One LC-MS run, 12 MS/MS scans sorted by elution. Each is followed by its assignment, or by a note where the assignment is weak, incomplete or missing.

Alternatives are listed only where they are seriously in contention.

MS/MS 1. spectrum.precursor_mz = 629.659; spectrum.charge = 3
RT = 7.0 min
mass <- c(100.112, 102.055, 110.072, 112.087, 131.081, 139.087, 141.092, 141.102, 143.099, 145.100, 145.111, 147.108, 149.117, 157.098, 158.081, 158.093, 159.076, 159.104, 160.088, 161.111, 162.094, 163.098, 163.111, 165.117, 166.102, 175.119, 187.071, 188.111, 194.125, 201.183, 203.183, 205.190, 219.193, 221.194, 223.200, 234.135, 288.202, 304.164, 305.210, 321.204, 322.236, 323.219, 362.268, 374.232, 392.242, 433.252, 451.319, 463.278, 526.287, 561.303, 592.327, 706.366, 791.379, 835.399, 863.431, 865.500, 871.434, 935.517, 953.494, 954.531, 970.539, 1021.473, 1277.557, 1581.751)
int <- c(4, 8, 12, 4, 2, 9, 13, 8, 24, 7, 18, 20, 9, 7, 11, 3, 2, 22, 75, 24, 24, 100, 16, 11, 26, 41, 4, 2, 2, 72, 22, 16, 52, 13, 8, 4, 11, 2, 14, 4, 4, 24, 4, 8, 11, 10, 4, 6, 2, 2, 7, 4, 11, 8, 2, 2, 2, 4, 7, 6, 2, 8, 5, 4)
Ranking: {"(itraq8)-SAEGGEADEK(itraq8)ER picked at isotope +1": "90%"}
Modifications: an iTRAQ 8-plex tag on the N-terminus and an iTRAQ 8-plex tag on K10 | Share of listed intensity explained: 15% | Bonds covered: 8 of 11 | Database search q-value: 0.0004 | Order taken from the database: A7-D8, E9-K10
Fragment annotation:
  175.119 y(1)
  305.210 intact tag
  392.242 b(1)
  433.252 y(4)^2
  1021.473 b(8)
  102.055 Imm-E
  835.399 b(6)
  592.327 b(3)
  463.278 b(2)
  706.366 b(5)
  112.087 Imm-R-NH3
  158.093 y(1)-NH3
  304.164 y(2)
  865.500 y(4)
  526.287 y(6)^2

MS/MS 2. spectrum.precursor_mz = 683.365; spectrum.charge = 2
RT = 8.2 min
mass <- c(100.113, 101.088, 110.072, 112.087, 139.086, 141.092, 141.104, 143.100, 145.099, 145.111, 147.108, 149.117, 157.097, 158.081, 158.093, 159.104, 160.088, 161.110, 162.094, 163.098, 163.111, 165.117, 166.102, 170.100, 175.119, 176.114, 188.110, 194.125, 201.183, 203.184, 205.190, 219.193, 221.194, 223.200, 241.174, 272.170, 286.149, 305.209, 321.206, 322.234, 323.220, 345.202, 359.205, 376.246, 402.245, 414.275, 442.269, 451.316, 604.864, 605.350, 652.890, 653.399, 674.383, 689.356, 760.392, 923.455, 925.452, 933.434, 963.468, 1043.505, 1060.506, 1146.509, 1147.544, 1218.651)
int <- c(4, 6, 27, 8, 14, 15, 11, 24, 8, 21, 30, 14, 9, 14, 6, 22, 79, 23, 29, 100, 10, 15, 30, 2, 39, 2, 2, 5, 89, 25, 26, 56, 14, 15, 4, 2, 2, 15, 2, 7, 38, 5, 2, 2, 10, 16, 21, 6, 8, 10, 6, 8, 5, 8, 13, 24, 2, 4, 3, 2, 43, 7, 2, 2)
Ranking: {"(itraq8)-HYASAEVAGR picked at isotope +1": "85%", "another sequence or form": "15%"}
Modifications: an iTRAQ 8-plex tag on the N-terminus | Share of listed intensity explained: 18% | Bonds covered: 5 of 9 | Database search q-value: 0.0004 | Order taken from the database: S4-E6, V7-G9
Fragment annotation:
  175.119 y(1)
  110.072 Imm-H
  923.455 y(9)
  442.269 b(1)
  414.275 a(1)
  305.209 intact tag
  760.392 y(8)
  402.245 y(4)
  112.087 Imm-R-NH3
  689.356 y(7)
  158.093 y(1)-NH3
  286.149 y(3)-NH3

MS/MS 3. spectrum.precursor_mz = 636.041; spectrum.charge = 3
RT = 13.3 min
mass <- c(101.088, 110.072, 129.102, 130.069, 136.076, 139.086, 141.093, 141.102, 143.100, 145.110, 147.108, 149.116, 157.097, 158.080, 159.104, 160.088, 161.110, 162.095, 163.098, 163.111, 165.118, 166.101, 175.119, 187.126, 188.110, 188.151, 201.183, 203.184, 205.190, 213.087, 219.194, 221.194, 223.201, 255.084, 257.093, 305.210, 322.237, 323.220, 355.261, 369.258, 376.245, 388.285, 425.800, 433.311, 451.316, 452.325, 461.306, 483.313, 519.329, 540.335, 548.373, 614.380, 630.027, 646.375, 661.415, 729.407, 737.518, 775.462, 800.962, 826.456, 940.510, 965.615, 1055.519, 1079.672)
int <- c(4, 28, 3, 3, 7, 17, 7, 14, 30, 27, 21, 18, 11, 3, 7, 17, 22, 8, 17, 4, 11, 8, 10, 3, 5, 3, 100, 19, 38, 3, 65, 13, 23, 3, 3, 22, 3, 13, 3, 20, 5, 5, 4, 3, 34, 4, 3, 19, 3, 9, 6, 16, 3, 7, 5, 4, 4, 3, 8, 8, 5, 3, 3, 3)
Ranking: {"(itraq8)-K(itraq8)IDNPDYK(itraq8) picked at isotope +1": "90%"}
Modifications: an iTRAQ 8-plex tag on the N-terminus, an iTRAQ 8-plex tag on K1 and an iTRAQ 8-plex tag on K8 | Share of listed intensity explained: 21% | Bonds covered: 7 of 7 | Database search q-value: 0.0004 | Order taken from the database: none
Fragment annotation:
  451.316 y(1)
  305.210 intact tag
  369.258 b(1)^2
  483.313 b(3)^2
  614.380 y(2)
  540.335 b(4)^2
  826.456 y(4)
  646.375 b(6)^2
  136.076 Imm-Y
  940.510 y(5)
  737.518 b(1)
  729.407 y(3)
  425.800 b(2)^2
  1055.519 y(6)
  630.027 precursor-NH3^3
  965.615 b(3)
  1079.672 b(4)

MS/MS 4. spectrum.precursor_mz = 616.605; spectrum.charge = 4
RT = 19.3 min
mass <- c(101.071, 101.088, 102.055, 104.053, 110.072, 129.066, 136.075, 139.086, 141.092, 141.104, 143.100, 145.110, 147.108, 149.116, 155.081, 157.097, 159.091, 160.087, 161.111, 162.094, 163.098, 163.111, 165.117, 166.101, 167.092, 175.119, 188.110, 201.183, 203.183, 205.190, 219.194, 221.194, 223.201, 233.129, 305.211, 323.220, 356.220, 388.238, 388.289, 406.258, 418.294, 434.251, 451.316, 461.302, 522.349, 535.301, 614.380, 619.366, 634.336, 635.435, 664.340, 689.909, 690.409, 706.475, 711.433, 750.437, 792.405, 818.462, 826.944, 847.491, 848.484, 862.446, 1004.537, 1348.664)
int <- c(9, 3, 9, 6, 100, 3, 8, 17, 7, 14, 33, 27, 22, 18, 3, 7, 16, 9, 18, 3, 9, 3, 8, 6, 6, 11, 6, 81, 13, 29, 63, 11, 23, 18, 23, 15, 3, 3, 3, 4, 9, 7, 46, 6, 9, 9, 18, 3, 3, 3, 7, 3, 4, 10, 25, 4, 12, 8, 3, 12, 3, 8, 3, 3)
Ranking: {"(itraq8)-TEEQLK(itraq8)EEGVPYK(itraq8) picked at isotope +1": "99%"}
Modifications: an iTRAQ 8-plex tag on the N-terminus, an iTRAQ 8-plex tag on K6 and an iTRAQ 8-plex tag on K13 | Share of listed intensity explained: 20% | Bonds covered: 8 of 12 | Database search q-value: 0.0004 | Order taken from the database: L5-G9
Fragment annotation:
  451.316 y(1)
  711.433 y(3)
  305.211 intact tag
  614.380 y(2)
  792.405 b(4)
  102.055 Imm-E
  535.301 b(2)
  101.071 Imm-Q
  136.075 Imm-Y
  664.340 b(3)
  406.258 b(1)
  826.944 b(9)^2
  356.220 y(3)^2

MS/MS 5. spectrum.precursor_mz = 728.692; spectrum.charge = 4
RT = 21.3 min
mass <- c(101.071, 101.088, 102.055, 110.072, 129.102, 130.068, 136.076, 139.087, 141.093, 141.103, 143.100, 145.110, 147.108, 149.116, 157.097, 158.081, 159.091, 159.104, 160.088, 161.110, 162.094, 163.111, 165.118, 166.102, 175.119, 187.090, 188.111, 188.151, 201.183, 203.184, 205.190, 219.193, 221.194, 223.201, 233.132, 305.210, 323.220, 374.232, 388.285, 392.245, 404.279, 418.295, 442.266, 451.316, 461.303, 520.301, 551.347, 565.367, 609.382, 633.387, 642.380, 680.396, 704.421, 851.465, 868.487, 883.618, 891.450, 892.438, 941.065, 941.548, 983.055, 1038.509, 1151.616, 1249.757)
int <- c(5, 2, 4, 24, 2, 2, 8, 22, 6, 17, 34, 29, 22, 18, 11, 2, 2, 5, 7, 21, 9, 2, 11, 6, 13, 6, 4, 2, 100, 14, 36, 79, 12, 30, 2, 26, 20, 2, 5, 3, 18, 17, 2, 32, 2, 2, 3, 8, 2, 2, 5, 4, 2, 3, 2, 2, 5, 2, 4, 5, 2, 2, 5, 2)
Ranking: {"(itraq8)-VFEGNK(itraq8)PSNSIVFK(itraq8)K(itraq8) picked at isotope +1": "85%", "another sequence or form": "15%"}
Modifications: an iTRAQ 8-plex tag on the N-terminus, an iTRAQ 8-plex tag on K6, an iTRAQ 8-plex tag on K14 and an iTRAQ 8-plex tag on K15 | Share of listed intensity explained: 13% | Bonds covered: 7 of 14 | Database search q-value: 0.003 | Order taken from the database: G4-N5, P7-F13
Fragment annotation:
  451.316 y(1)
  305.210 intact tag
  404.279 b(1)
  642.380 b(6)^2
  680.396 b(3)
  102.055 Imm-E
  851.465 b(5)
  551.347 b(2)
  883.618 y(2)

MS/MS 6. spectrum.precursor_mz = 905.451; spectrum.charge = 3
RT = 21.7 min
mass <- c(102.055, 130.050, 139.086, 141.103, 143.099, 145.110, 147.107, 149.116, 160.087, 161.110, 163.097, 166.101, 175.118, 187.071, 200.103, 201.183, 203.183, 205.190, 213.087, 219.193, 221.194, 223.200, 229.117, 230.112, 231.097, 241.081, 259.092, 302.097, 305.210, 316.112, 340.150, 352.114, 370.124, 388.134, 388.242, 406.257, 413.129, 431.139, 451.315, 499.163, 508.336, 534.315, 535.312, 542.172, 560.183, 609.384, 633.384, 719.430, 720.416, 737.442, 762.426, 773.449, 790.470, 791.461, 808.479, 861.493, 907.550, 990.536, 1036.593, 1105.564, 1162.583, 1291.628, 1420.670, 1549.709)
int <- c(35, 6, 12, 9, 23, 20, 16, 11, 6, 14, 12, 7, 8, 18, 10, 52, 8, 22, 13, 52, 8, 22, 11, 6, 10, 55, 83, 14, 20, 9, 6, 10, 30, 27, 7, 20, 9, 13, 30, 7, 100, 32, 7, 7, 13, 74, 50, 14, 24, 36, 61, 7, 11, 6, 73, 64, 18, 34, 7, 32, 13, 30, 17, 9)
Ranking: {"(itraq8)-TQVEVEN(deam)GEEEEEVAQTGK(itraq8)": "99%"}
Modifications: an iTRAQ 8-plex tag on the N-terminus, deamidation on N7 and an iTRAQ 8-plex tag on K19 | Share of listed intensity explained: 73% | Bonds covered: 18 of 18 | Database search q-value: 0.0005 | Order taken from the database: none
Fragment annotation:
  508.336 y(2)
  259.092 EE internal
  609.384 y(3)
  808.479 y(5)
  861.493 b(5)
  762.426 b(4)
  241.081 EE-H2O internal
  633.384 b(3)
  737.442 y(4)
  102.055 Imm-E
  990.536 b(6)
  1105.564 b(7)
  534.315 b(2)
  1291.628 b(9)
  451.315 y(1)
  370.124 EEE-H2O internal
  388.134 EEE internal
  720.416 y(4)-NH3
  305.210 intact tag
  406.257 b(1)
  907.550 y(6)
  187.071 GE internal
  1420.670 b(10)
  302.097 EN(deam)G internal
  719.430 y(4)-H2O
  431.139 EN(deam)GE internal
  1162.583 b(8)
  790.470 y(5)-H2O
  229.117 VE internal
  200.103 AQ internal
  231.097 EE-CO internal
  1549.709 b(11)
  316.112 GEE internal
  1036.593 y(7)
  230.112 QT internal

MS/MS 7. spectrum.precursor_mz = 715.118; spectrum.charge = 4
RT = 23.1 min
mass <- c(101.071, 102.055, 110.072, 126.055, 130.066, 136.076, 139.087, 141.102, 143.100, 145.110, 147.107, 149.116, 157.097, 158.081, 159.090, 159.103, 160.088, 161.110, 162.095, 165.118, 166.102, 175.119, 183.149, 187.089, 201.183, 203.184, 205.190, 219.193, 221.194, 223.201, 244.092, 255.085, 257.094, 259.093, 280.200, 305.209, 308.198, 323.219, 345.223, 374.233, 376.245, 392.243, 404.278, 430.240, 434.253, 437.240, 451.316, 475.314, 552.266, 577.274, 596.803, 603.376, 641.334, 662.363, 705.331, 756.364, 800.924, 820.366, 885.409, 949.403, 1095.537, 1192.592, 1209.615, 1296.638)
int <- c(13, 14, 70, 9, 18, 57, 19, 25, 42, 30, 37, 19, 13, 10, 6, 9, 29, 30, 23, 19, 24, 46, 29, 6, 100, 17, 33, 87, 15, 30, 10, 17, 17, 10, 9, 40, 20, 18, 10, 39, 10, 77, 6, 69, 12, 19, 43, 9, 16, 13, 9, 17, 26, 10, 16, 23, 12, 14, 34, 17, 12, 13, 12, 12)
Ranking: {"(itraq8)-SPWSNK(itraq8)YEPPIEDGAM(ox)PSAR picked at isotope +1": "90%"}
Modifications: an iTRAQ 8-plex tag on the N-terminus, an iTRAQ 8-plex tag on K6 and oxidation on M16 | Share of listed intensity explained: 33% | Bonds covered: 8 of 19 | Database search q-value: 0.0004 | Order taken from the database: P2-E8, P9-I11, G14-A15, P17-A19
Fragment annotation:
  392.243 b(1)
  430.240 y(4)
  136.076 Imm-Y
  175.119 y(1)
  885.409 y(9)-CH4SO
  641.334 y(7)-CH4SO
  756.364 y(8)-CH4SO
  308.198 PPI internal
  437.240 EPPI internal
  949.403 y(9)
  552.266 PPIED internal
  705.331 y(7)
  102.055 Imm-E
  820.366 y(8)
  577.274 y(5)
  1192.592 y(12)-CH4SO
  800.924 b(8)^2
  1095.537 y(11)-CH4SO
  244.092 DGA internal
  159.090 Imm-W

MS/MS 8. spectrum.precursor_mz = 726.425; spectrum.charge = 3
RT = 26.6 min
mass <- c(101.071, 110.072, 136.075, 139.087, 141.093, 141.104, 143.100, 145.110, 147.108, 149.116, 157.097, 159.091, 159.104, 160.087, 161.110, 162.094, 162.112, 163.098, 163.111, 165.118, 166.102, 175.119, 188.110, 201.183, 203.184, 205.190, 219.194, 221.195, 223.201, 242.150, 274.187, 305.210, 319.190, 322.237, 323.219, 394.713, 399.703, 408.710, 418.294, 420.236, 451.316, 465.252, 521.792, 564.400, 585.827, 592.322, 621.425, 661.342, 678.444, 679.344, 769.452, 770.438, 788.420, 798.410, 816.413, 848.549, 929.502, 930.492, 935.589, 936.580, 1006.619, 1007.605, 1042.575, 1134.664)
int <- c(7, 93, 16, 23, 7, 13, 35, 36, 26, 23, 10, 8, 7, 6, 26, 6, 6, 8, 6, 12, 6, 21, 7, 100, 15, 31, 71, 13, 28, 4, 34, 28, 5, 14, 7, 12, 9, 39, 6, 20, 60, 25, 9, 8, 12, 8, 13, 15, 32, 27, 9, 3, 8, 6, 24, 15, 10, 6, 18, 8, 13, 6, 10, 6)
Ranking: {"(itraq8)-EGQVGGPILAQEEIK(itraq8) picked at isotope +1": "45%", "another sequence or form": "55%"}
Fragment annotation:
  451.316 y(1)
  274.187 y(2)-NH3^2
  305.210 intact tag
  929.502 b(7)
  1042.575 b(8)
  564.400 y(2)
  101.071 Imm-Q
  1134.664 y(7)

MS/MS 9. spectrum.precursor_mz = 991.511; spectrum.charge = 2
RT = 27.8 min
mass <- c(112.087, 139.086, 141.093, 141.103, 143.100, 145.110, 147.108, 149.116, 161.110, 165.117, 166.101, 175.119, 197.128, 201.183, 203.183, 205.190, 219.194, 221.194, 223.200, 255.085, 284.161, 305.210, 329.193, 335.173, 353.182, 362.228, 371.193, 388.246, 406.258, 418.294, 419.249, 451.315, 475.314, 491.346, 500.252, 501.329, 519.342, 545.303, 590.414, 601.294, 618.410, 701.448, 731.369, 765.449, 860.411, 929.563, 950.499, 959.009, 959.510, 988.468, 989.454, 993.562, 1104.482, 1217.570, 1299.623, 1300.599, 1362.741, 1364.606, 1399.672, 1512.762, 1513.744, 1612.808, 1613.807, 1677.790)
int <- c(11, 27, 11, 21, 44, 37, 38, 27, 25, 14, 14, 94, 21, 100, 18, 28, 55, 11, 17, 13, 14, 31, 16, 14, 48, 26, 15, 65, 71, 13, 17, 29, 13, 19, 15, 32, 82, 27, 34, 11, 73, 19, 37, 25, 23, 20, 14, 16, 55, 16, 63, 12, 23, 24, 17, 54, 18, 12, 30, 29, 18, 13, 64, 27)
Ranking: {"(itraq8)-TLVM(ox)LDEQ(deam)GEQLER": "99%"}
Modifications: an iTRAQ 8-plex tag on the N-terminus, oxidation on M4 and deamidation on Q8 | Share of listed intensity explained: 50% | Bonds covered: 10 of 13 | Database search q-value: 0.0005 | Order taken from the database: G9-E10, Q11-E13
Fragment annotation:
  175.119 y(1)
  519.342 b(2)
  618.410 b(3)
  406.258 b(1)
  989.454 y(8)
  959.510 precursor-CH4SO^2
  1300.599 y(11)-CH4SO
  353.182 EQL-H2O internal
  731.369 y(6)
  590.414 a(3)
  501.329 b(2)-H2O
  305.210 intact tag
  1399.672 y(12)-CH4SO
  1512.762 y(13)-CH4SO
  545.303 y(4)
  765.449 b(4)
  1217.570 y(10)
  860.411 y(7)
  1104.482 y(9)
  929.563 b(6)-CH4SO
  491.346 a(2)
  701.448 b(4)-CH4SO
  371.193 EQL internal
  1364.606 y(11)
  993.562 b(6)
  112.087 Imm-R-NH3

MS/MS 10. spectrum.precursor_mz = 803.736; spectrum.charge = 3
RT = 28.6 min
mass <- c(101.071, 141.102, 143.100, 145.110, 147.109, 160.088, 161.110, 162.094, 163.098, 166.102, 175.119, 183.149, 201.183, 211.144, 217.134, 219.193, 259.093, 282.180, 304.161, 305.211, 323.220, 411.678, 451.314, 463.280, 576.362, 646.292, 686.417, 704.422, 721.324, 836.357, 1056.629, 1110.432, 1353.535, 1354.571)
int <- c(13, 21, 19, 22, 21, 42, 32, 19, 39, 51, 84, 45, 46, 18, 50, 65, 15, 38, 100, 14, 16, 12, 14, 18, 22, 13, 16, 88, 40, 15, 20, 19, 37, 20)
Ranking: {"(itraq8)-TGLQPLAAPFGTDN(deam)GSSWER": "85%", "another sequence or form": "15%"}
Modifications: an iTRAQ 8-plex tag on the N-terminus and deamidation on N14 | Share of listed intensity explained: 44% | Bonds covered: 8 of 19 | Order taken from the database: T1-G2, P5-A8, P9-D13, G15-W18
Fragment annotation:
  304.161 y(2)
  704.422 b(4)
  175.119 y(1)
  721.324 y(6)
  282.180 PLA internal
  576.362 b(3)
  1056.629 b(8)
  463.280 b(2)
  686.417 b(4)-H2O
  836.357 y(7)
  305.211 intact tag
  101.071 Imm-Q
  646.292 y(5)-H2O

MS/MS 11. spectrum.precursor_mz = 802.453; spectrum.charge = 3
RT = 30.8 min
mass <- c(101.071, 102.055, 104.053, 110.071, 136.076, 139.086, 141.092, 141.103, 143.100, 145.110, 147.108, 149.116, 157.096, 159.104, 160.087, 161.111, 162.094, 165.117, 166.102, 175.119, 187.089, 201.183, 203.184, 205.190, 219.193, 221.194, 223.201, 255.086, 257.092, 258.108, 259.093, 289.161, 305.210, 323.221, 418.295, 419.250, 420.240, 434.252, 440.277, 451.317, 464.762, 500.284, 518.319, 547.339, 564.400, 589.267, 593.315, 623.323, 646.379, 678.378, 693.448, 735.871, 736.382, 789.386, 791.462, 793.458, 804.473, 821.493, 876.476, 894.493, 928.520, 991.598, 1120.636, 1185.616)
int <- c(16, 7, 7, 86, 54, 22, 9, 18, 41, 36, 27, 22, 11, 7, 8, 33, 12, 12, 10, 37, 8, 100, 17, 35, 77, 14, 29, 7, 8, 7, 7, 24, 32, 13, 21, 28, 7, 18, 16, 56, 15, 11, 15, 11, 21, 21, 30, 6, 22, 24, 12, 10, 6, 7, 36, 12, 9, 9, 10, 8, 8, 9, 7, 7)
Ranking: {"(itraq8)-ELMLHAADVEGLQELK(itraq8) picked at isotope +1": "99%"}
Modifications: an iTRAQ 8-plex tag on the N-terminus and an iTRAQ 8-plex tag on K16 | Share of listed intensity explained: 34% | Bonds covered: 14 of 15 | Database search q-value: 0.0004 | Order taken from the database: A7-D8
Fragment annotation:
  110.071 Imm-H
  451.317 y(1)
  791.462 b(4)
  305.210 intact tag
  593.315 b(8)^2
  678.378 b(3)
  564.400 y(2)
  434.252 b(1)
  101.071 Imm-Q
  464.762 b(5)^2
  693.448 y(3)
  500.284 b(6)^2
  547.339 b(2)
  735.871 b(11)^2
  821.493 y(4)
  991.598 y(6)
  804.473 y(4)-NH3
  928.520 b(5)
  104.053 Imm-M
  102.055 Imm-E
  1120.636 y(7)
  258.108 AAD internal
  1185.616 b(8)

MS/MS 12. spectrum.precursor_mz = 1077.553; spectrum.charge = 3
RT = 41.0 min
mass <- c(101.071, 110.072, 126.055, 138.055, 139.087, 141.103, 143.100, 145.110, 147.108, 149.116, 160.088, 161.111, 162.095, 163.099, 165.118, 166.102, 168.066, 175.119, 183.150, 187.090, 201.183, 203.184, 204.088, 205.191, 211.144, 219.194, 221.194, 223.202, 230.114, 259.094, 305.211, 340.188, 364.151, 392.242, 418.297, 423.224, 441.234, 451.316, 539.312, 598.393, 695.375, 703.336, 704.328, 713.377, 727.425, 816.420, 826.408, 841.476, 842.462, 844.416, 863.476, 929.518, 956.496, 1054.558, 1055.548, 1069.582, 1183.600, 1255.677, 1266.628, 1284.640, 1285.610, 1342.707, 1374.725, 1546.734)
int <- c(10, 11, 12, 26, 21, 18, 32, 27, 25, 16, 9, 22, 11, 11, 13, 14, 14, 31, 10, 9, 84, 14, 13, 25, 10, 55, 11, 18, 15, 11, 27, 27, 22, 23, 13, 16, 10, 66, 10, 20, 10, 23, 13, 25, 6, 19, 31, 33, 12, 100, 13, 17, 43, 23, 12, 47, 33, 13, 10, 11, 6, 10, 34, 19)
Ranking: {"(itraq8)-SFSSMPLETFDLTQSSVLN(deam)NEFK(itraq8)": "55%", "(itraq8)-SFSSMPLETFDLTQSSVLNN(deam)EFK(itraq8)": "40%"}
Localization is not certain.
Fragment annotation under the best match:
  844.416 b(5)
  451.316 y(1)
  1069.582 y(6)
  956.496 y(5)
  1183.600 b(8)
  841.476 y(4)
  826.408 b(5)-H2O
  340.188 PLE internal
  305.211 intact tag
  713.377 b(4)
  1054.558 b(7)
  392.242 b(1)
  364.151 TFD internal
  598.393 y(2)
  816.420 a(5)
  1546.734 b(11)
  1255.677 y(8)
  1284.640 b(9)
  1266.628 b(9)-H2O
  1342.707 y(9)
  441.234 PLET internal
  695.375 b(4)-H2O
  101.071 Imm-Q
  539.312 b(2)
  727.425 y(3)

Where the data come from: Organism: Acanthochromis polyacanthus. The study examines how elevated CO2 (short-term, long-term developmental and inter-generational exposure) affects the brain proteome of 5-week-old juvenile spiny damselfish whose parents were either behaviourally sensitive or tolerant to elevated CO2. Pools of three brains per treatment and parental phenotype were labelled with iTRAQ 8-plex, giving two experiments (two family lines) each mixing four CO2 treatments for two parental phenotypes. Experimental condition: material: whole brain; time: juvenile, 5 weeks old; extract: protein, tryptic peptides, SCX fractionated; mixed channels: control and elevated CO2 (short-term, long-term, inter-generational) for sensitive and tolerant parental phenotypes. Peptides were produced with trypsin as the protease. Data were collected on Q Exactive HF.